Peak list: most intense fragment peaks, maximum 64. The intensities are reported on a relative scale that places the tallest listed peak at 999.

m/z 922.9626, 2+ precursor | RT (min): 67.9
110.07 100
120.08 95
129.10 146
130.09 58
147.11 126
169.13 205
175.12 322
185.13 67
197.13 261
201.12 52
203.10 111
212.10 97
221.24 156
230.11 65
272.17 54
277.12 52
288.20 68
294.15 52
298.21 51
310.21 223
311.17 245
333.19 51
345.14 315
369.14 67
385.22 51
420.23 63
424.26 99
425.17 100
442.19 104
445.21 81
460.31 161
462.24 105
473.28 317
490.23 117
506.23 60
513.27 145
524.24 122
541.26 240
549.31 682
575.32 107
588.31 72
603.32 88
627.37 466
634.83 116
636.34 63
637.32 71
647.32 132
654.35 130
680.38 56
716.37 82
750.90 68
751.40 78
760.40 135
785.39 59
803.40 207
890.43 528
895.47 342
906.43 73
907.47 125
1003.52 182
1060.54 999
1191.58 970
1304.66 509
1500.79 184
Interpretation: TENPVIMGLSSQN[+0.9840]GQLR
Confidence: confident
Alternatives: none found
Modified residues: deamidation on N13
Share of listed intensity explained: 64%
Backbone bonds with an ion: 13 of 16
Protein: Probable ATP-dependent RNA helicase DDX6 (DDX6, P26196)
Position in protein: 6-22
Protein's organism: Homo sapiens
Assignments: [(175.12, "y1"), (288.20, "y2"), (473.28, "y4"), (588.31, "y5"), (716.37, "y6"), (803.40, "y7"), (890.43, "y8"), (1003.52, "y9"), (1060.54, "y10"), (1191.58, "y11"), (1304.66, "y12"), (1500.79, "y14"), (750.90, "y14++"), (345.14, "b3"), (442.19, "b4"), (541.26, "b5"), (654.35, "b6"), (785.39, "b7"), (425.17, "b4-NH3"), (524.24, "b5-NH3"), (636.34, "b6-H2O"), (637.32, "b6-NH3"), (203.10, "a2"), (513.27, "a5"), (169.13, "int PV-CO"), (197.13, "int PV"), (201.12, "int LS"), (212.10, "int NP"), (310.21, "int PVI"), (311.17, "int NPV"), (424.26, "int NPVI"), (751.40, "y14++ iso1")]

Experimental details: The sample analysed here came from Homo sapiens. Digestion protease: trypsin. Note that fragmentation was by HCD.